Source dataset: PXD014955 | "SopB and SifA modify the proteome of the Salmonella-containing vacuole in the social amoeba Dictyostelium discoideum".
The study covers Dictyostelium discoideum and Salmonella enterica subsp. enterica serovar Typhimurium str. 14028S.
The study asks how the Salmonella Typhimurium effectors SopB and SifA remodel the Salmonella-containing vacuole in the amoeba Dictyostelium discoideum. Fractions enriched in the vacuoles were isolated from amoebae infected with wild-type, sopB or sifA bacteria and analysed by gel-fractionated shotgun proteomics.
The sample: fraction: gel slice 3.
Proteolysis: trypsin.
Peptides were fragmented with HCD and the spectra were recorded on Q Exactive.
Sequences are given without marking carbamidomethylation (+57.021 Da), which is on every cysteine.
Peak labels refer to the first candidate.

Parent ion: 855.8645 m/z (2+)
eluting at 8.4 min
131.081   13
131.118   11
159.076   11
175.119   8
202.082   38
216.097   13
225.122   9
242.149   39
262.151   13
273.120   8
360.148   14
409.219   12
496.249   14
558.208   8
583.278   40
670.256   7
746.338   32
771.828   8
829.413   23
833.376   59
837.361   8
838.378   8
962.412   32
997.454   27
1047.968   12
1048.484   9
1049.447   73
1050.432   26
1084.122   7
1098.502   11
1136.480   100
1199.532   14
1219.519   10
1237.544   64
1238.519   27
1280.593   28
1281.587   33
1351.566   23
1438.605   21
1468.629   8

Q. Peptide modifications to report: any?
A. No, nothing to report.

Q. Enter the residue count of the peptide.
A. The peptide has 16 residues.

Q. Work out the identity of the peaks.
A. 175.12 [y1 +R], 262.15 [y2 +S], 409.22 [y3 +F], 496.25 [y4 +S], 583.28 [y5 +S], 746.34 [y6 +Y], 833.38 [y7 +S], 962.41 [y8 +E], 1049.45 [y9 +S], 1136.48 [y10 +S], 1237.54 [y11 +T], 1351.57 [y12 +N], 1438.61 [y13 +S], 159.08 [b2 +SA], 273.12 [b3 +N], 360.15 [b4 +S], 1219.52 [y11-18], 558.21 [b6-17], 131.08 [a2], 202.08 [internal-NS], 216.10 [internal-NT]

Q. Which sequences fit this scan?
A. SANSNTSSESYSSFSR [confident, 99%]